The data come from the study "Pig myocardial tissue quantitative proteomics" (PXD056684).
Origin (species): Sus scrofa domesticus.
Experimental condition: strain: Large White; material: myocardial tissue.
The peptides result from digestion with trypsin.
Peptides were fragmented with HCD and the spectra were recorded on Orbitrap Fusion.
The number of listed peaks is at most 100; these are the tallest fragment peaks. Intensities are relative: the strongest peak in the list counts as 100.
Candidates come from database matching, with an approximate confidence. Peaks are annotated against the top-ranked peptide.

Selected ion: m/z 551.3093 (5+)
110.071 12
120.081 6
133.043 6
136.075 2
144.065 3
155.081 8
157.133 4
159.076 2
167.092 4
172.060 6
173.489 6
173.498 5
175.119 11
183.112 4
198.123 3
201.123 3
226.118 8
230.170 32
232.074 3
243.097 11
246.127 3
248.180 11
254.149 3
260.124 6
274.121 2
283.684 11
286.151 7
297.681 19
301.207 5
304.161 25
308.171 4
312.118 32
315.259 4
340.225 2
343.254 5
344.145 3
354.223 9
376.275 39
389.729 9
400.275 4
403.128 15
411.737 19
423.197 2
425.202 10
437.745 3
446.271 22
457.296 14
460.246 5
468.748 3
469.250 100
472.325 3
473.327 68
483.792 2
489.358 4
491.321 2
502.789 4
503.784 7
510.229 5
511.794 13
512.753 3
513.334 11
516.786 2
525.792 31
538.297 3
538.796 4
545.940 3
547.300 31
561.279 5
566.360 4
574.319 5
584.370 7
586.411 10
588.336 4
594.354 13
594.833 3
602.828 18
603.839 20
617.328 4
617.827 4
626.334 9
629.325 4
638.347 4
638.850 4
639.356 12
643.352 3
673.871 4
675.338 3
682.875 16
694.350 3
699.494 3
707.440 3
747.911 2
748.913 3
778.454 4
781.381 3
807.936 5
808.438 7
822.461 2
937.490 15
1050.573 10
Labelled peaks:
y1 376.275
y2 513.334
y3 584.370
y4 778.454
y4(2+) 389.729
y5(2+) 446.271
y6(2+) 503.784
y7(2+) 547.300
y8(2+) 603.839
y9(2+) 639.356
y10(2+) 682.875
b1 301.207
b2 400.275
b3 457.296
b4 594.354
b4(2+) 297.681
b5 707.440
b5(2+) 354.223
b6 822.461
b6(2+) 411.737
b7 937.490
b7(2+) 469.250
b8 1050.573
b8(2+) 525.792
b9(2+) 574.319
b10(2+) 602.828
b11(2+) 638.347
y3-H2O 566.360
y7-H2O(2+) 538.297
y8-H2O(2+) 594.833
y10-H2O(2+) 673.871
b7-H2O(2+) 460.246
b8-H2O(2+) 516.786
internal PG 155.081
internal SA 159.076
internal LS-H2O 183.112
internal LS 201.123
internal PGA 226.118
internal LH[Carbamidomethyl] 308.171
internal LDD 344.145
internal DLH[Carbamidomethyl] 423.197
internal SDLH[Carbamidomethyl] 510.229
immonium H 110.071
intact tag 230.170
y7-H2O(2+) iso1 538.796
b11(2+) iso1 638.850
Ranked matches:
#1 [TMT6plex]-AVGHLDDLPGALSALSDLH[Carbamidomethyl]AHK[TMT6plex] (high)
Calculated mass: 2751.5074 Da | Error: +1.0 ppm | Matched intensity: 59% | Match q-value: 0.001 | Measured neutral mass: 2751.510 Da | Stretches of unproven order: none